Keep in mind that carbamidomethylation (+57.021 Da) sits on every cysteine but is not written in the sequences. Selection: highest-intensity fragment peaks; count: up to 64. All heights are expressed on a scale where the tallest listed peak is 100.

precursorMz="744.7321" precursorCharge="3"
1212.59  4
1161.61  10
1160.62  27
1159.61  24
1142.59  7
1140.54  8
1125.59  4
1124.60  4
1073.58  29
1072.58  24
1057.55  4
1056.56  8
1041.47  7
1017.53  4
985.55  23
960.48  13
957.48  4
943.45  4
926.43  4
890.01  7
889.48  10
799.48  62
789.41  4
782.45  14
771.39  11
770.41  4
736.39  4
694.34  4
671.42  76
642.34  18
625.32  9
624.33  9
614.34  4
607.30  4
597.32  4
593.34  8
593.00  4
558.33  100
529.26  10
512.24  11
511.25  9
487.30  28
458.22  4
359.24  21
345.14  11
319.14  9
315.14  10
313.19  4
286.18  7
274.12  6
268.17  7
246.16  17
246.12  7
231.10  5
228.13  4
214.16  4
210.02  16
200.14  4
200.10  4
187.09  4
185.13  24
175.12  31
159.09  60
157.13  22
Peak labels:
y1: 175.12
y2: 246.16
y3: 359.24
y4: 487.30
y5: 558.33
y6: 671.42
y7: 799.48
y8: 985.55
y9: 1072.58
y10: 1159.61
b2: 185.13
b3: 286.18
b5: 529.26
b6: 642.34
b7: 789.41
b9: 960.48
y7-NH3: 782.45
b3-H2O: 268.17
b5-H2O: 511.25
b5-NH3: 512.24
b6-H2O: 624.33
b6-NH3: 625.32
b9-NH3: 943.45
b11-H2O: 1142.59
a2: 157.13
int. AQ: 200.10
int. NI-CO: 200.14
int. NI: 228.13
int. TE: 231.10
int. QIA: 313.19
int. WQ: 315.14
int. FGN: 319.14
int. TEN: 345.14
int. LTEN: 458.22
immonium W: 159.09
y9 iso1: 1073.58
y10 iso1: 1160.62
What it could be:
- ALTENIFGNLSSWQIAQLAR	high
Mods: none; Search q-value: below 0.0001; Species: Pseudomonas aeruginosa; Precursor neutral mass: 2231.174 Da; Residues whose order the peaks leave open: A1-L2, E4-N5, G8-N9

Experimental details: Organism(s): Pseudomonas aeruginosa PAO1. Recorded for this sample: strain: PAO1; material: cell lysate; medium: iron-starvation medium. Protein cleavage by trypsin. Source instrument: Q Exactive.